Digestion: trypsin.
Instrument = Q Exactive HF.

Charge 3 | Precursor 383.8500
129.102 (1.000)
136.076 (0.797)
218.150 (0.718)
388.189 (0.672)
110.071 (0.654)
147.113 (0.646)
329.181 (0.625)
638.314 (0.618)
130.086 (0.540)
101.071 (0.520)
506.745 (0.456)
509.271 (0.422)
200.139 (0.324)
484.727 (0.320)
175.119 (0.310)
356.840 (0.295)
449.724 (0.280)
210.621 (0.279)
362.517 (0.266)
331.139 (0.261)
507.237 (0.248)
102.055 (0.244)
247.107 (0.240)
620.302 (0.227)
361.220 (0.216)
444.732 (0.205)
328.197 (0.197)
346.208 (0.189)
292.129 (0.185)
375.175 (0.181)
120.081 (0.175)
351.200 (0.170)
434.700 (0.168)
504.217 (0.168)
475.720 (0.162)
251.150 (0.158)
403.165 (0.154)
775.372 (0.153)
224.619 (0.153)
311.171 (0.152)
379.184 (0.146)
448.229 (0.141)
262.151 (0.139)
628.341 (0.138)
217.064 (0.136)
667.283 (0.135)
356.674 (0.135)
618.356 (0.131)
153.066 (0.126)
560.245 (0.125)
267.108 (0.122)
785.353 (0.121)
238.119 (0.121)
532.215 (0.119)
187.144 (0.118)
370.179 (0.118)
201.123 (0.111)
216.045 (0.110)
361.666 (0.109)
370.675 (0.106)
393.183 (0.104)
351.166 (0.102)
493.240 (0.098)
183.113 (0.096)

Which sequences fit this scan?
M(ox)NLHEYQAK (99%)

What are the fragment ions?
y1: 147.11
y2: 218.15
y3: 346.21
y4: 509.27
y5: 638.31
y6: 775.37
y6^2+: 388.19
y7^2+: 444.73
y1-H2O: 129.10
y1-NH3: 130.09
y2-H2O: 200.14
y2-NH3: 201.12
y3-H2O: 328.20
y3-NH3: 329.18
y5-H2O: 620.30
y6-H2O^2+: 379.18
y8-NH3^2+: 493.24
b3-CH4SO: 311.17
b4-CH4SO: 448.23
p-CH4SO^3+: 362.52
int. LH: 251.15
int. HE: 267.11
int. YQ: 292.13
immonium Q: 101.07
immonium E: 102.06
immonium H: 110.07
immonium Y: 136.08

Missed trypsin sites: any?
Count: 0.

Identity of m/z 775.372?
m/z 775.372 is y6: the last 6 residues (HEYQAK), charge 1+.

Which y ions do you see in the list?
y1, y2, y3, y4, y5, y6 and y7.

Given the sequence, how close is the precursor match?
The error is -0.2 ppm relative to the theoretical m/z of 383.8501.